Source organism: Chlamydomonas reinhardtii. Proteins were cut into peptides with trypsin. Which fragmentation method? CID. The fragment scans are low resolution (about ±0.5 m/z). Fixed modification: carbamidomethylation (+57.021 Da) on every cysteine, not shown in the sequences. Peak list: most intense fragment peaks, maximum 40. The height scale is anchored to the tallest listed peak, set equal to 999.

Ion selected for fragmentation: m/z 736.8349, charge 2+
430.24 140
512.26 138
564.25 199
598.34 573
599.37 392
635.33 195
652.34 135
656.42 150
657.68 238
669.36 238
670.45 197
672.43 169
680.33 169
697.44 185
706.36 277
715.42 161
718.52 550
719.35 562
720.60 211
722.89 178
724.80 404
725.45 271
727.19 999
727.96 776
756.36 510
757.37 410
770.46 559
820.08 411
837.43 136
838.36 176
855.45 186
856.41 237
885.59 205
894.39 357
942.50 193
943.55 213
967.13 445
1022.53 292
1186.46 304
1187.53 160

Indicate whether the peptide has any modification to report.
Negative.

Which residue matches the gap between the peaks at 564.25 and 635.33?
The gap comes to 71.08. The residue that fits is alanine (A), residue mass 71.04.

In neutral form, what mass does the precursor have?
Computed: 1471.655 Da. Method: (m/z − 1.00728) × 2.

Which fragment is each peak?
| m/z | ion |
|---|---|
| 564.25 | y4 |
| 635.33 | y5 +A |
| 706.36 | y6 +A |
| 837.43 | y7 +M |
| 894.39 | y8 +G |
| 1022.53 | y9 +Q |
| 838.36 | b8 |

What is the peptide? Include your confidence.
SYTVQGMAATCQR, secure, 99%

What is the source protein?
Pherophorin domain-containing protein (CHLRE_14g612633v5, A0A2K3CXE4), residues 178 to 190.

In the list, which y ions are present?
y4, y5, y6, y7, y8 and y9.

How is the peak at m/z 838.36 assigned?
Identity of m/z 838.36: b8 - the first 8 residues (SYTVQGMA), charge 1+.